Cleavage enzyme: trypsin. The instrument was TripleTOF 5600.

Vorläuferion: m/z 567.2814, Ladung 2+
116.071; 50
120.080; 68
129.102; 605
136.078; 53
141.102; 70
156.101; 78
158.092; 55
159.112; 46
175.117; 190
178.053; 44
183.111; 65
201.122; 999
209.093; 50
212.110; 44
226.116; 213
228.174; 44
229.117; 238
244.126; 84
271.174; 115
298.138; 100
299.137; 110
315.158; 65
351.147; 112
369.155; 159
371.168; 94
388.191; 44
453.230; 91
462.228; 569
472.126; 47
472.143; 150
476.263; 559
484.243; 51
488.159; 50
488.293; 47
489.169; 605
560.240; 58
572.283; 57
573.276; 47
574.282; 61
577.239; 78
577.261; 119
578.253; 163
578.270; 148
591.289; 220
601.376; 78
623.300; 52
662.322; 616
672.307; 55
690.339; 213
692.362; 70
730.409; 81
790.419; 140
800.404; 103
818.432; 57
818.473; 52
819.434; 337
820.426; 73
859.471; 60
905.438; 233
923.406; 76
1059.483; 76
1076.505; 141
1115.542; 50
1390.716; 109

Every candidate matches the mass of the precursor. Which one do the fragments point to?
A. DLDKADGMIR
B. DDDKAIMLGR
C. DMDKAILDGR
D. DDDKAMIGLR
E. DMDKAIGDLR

Answer A: DLDKADGMIR.

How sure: 0.99
Peak assignments: y1-NH3 = 158.092, y1 = 175.117, a2 = 201.122, b2 = 229.117, y2-NH3 = 271.174, y8++ = 453.230, y4 = 476.263, y5-H2O = 573.276, y5 = 591.289, y6 = 662.322, y7 = 790.419, y8 = 905.438